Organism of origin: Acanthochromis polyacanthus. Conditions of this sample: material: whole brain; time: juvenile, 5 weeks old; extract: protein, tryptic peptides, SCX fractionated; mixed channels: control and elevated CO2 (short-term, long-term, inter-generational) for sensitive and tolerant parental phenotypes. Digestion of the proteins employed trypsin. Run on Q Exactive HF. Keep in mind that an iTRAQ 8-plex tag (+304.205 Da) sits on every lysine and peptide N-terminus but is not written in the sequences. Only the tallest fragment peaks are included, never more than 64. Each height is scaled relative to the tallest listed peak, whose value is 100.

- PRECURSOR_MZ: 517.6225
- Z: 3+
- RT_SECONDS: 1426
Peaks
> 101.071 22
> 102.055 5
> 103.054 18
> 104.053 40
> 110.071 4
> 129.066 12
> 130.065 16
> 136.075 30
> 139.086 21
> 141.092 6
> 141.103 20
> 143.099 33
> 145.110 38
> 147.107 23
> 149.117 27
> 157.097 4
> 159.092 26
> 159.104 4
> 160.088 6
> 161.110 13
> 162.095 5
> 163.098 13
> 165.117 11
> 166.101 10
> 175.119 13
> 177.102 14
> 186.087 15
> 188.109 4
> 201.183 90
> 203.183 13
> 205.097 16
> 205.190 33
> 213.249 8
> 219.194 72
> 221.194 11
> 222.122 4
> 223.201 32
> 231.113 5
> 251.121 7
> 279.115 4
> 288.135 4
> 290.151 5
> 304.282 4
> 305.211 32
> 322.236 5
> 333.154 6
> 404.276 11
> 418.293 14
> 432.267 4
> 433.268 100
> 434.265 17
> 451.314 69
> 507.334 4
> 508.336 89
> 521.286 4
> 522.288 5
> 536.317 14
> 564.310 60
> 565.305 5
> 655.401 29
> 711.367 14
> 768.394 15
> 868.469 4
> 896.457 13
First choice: QMFGQFGK
Probability correct: 0.99
Molecular formula: C57[13C]14H111N17[15N]2O17S | Precursor error: -5.1 ppm | Cleavages seen: 7 of 7 | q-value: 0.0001 | Neutral mass: 1549.846 Da | Residues whose order the peaks leave open: none
Interpreted peaks: 101.07 -> imm Q; 104.05 -> imm M; 305.21 -> whole tag; 333.15 -> FGQ internal; 433.27 -> b1+; 451.31 -> y1+; 508.34 -> y2+; 536.32 -> a2+; 564.31 -> b2+; 655.40 -> y3+; 711.37 -> b3+; 768.39 -> b4+; 896.46 -> b5+